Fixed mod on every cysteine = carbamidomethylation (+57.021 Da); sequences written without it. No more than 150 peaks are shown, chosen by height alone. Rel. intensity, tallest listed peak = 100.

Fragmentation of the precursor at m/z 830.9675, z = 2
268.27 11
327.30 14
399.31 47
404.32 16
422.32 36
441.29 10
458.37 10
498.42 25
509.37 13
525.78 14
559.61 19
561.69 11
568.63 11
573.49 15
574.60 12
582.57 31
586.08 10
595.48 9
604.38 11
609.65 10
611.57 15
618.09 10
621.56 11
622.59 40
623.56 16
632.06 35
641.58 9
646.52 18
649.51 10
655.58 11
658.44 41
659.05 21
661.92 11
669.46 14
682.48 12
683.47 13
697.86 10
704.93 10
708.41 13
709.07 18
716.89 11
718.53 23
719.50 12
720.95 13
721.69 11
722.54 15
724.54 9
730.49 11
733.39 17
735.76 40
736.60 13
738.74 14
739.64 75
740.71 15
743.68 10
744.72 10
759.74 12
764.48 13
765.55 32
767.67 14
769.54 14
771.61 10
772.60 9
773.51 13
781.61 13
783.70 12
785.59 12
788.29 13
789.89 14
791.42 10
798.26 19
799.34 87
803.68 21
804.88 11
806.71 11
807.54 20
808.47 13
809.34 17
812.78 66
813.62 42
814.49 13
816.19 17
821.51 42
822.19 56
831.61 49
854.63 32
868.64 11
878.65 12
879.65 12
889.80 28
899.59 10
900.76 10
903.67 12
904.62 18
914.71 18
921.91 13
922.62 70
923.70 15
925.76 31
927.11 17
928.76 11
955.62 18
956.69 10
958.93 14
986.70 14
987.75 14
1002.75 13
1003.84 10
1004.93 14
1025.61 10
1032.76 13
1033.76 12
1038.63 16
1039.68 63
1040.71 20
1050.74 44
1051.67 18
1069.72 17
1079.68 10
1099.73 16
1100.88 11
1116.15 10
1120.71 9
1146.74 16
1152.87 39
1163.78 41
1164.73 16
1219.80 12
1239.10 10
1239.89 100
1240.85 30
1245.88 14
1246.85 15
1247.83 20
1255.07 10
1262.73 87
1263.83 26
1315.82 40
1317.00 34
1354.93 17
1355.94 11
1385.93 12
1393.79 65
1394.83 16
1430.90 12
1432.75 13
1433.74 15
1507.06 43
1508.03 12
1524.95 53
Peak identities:
m/z 1239.89: y11
m/z 1262.73: b12
m/z 739.64: y6
m/z 922.62: b9
m/z 1393.79: b13
m/z 1039.68: y9
m/z 822.19: prec-H2O 2+
m/z 1524.95: y14
m/z 399.31: y3
m/z 1050.74: b10
m/z 1507.06: b14
m/z 1163.78: b11
m/z 622.59: b6
m/z 1152.87: y10
m/z 422.32: b4
m/z 632.06: b12 2+
m/z 854.63: y7
m/z 925.76: y8
m/z 582.57: b11 2+
m/z 1240.85: y11 M+1
m/z 1263.83: b12 M+1
m/z 498.42: y4
m/z 718.53: b7-H2O
m/z 807.54: b8
m/z 1040.71: y9 M+1
m/z 904.62: b9-H2O
m/z 1051.67: b10 M+1
m/z 1354.93: y12
m/z 1164.73: b11 M+1
m/z 623.56: b6 M+1
m/z 1394.83: b13 M+1
m/z 1146.74: b11-NH3
m/z 923.70: b9 M+1
m/z 611.57: y5
m/z 740.71: y6 M+1
m/z 1032.76: b10-H2O
m/z 509.37: b5
m/z 808.47: b8 M+1
m/z 1508.03: b14 M+1
m/z 268.27: y2
m/z 1355.94: y12 M+1
Peptide: K[Label:13C(6)15N(2)]GLDSLNADQLVMLK[Label:13C(6)15N(2)] [very strong, 99%]
Mods: a heavy SILAC label on K1 and a heavy SILAC label on K15 | Formula: C59[13C]12H125N15[15N]4O23S | Monoisotopic mass: 1659.9200 Da | Bonds covered: 13 of 14 | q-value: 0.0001 | Protein: Fructose-bisphosphate aldolase class 1 (fda, A6QK93) | Residues: 198-212 | Observed mass: 1659.920 Da | Order not fixed by the main ion series: G2-L3

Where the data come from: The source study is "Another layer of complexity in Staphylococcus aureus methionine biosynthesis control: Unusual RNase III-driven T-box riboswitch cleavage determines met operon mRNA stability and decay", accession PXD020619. Sample origin: Staphylococcus aureus subsp. aureus str. Newman. The protease used was trypsin. Peptides were fragmented with CID. Fragments were measured at unit resolution, so match them within 0.5 m/z.